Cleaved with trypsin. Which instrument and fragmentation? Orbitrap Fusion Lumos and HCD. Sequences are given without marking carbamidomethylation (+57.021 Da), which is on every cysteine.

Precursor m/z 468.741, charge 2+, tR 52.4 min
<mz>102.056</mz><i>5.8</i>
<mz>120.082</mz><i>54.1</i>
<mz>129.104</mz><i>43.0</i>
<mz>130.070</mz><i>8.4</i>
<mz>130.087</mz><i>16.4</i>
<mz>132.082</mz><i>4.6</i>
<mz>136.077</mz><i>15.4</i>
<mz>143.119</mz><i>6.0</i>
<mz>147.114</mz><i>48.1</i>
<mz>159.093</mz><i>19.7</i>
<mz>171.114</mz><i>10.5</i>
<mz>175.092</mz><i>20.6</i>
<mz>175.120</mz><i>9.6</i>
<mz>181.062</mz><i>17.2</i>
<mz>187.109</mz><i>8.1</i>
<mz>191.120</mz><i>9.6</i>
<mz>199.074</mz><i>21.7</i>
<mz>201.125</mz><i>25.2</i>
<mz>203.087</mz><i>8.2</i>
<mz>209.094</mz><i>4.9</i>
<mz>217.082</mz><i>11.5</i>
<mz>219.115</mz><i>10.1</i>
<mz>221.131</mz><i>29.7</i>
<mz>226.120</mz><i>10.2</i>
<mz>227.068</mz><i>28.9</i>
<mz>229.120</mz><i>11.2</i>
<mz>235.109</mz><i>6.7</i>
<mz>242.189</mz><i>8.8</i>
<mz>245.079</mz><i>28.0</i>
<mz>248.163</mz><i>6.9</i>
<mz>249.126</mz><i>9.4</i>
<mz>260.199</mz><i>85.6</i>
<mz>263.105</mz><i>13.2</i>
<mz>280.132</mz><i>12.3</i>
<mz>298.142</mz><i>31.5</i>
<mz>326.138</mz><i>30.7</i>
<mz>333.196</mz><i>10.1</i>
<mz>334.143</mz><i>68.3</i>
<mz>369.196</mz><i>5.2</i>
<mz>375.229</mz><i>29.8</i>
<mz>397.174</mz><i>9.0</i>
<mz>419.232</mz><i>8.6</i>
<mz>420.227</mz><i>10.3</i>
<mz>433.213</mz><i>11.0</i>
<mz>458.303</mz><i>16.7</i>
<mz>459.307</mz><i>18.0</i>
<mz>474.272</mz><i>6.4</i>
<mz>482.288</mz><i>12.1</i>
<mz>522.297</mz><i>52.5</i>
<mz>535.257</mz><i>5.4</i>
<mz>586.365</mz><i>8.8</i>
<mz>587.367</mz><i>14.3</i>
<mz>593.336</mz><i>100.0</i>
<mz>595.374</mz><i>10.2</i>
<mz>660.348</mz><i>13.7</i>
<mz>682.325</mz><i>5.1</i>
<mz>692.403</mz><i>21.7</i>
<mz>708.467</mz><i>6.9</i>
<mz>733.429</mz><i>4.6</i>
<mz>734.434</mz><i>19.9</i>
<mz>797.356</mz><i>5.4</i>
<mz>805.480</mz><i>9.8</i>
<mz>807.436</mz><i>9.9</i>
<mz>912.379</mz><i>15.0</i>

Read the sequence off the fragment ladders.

The precursor at m/z 468.741 with charge 2+ has a neutral mass of 935.467 Da.

y fragments, read from the C-terminus, starting with one water and one proton (19.018):
y1 147.114: +128.096 = K
y2 260.199: +113.085 = L/I
y3 375.229: +115.030 = D
y4 522.297: +147.068 = F
y5 593.336: +71.039 = A
y6 692.403: +99.067 = V
y7 807.436: +115.033 = D
From: last y ion; to: whole peptide (MH+); difference: 129.04 = E

Record: peptide EDVAFDIK, matched; mass 935.460 Da, calculated. Caveat: nothing in these steps tells L from I.

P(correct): 0.99
Fragment ions: a(1) 102.06 | Imm-F 120.08 | y(1)-H2O 129.10 | y(1)-NH3 130.09 | int. VA-CO 143.12 | y(1) 147.11 | int. VA 171.11 | int. AF-CO 191.12 | int. DI-CO 201.13 | a(2) 217.08 | int. AF 219.12 | b(2)-H2O 227.07 | int. DI 229.12 | int. FD-CO 235.11 | y(2)-H2O 242.19 | b(2) 245.08 | y(2) 260.20 | int. FD 263.11 | b(3)-H2O 326.14 | int. AFD 334.14 | y(3) 375.23 | b(4)-H2O 397.17 | int. DVAF 433.21 | y(4) 522.30 | y(5) 593.34 | y(6) 692.40 | y(7) 807.44
Probably mixed in: TFDKDDFDSWK/3 at m/z 468.55, with b(2) 249.13 | y(2) 333.20 | y(3) 420.23 | y(4) 535.26 | y(5) 682.33 | y(6) 797.36 | y(7) 912.38